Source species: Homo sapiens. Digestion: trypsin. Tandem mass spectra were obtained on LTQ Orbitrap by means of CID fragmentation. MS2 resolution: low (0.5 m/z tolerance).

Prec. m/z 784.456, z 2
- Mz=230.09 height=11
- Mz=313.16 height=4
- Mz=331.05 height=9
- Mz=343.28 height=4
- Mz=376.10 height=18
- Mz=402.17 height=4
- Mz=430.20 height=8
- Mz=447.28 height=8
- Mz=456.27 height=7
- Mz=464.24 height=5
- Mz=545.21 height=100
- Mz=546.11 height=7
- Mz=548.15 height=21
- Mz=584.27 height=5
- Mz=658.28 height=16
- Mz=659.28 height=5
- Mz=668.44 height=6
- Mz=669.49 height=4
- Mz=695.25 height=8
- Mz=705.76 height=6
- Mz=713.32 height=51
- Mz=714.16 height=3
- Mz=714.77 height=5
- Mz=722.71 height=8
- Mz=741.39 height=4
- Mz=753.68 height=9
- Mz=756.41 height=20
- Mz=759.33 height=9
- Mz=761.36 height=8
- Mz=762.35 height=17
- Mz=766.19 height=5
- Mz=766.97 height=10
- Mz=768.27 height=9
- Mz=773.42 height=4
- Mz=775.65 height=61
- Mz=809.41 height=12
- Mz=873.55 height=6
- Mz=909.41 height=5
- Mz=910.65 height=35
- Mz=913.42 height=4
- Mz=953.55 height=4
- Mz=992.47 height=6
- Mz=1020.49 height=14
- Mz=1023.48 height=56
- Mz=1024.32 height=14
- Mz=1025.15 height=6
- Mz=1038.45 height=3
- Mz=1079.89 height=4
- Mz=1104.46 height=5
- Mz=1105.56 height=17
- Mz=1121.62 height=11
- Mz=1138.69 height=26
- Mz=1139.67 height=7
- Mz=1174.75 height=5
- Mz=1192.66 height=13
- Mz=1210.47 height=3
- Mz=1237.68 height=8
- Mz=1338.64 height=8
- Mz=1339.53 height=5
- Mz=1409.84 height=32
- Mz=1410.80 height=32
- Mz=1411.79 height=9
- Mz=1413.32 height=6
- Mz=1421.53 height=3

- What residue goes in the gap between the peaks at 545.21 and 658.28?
  The gap comes to 113.07. The residue that fits is leucine or isoleucine (L/I), residue mass 113.08.

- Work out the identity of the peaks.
  - y1+, 376.10
- y2+, 447.28
- y3+, 548.15
- y4+, 695.25
- y5+, 809.41
- y6+, 910.65
- y7+, 1023.48
- y8+, 1138.69
- y9+, 1237.68
- b1+, 331.05
- b3+, 545.21
- b4+, 658.28
- b5+, 759.33
- b6+, 873.55
- b7+, 1020.49
- b8+, 1121.62
- b9+, 1192.66
- b5-H2O+, 741.39
- b8-NH3+, 1104.46
- a2+, 402.17
- a7+, 992.47
- precursor-H2O++, 775.65
- b3+ M+1, 546.11
- b4+ M+1, 659.28
- y7+ M+1, 1024.32
- y8+ M+1, 1139.67

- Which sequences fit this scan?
  [+229.1629]-TVDITNFTAK[+229.1629] - almost certain, 99%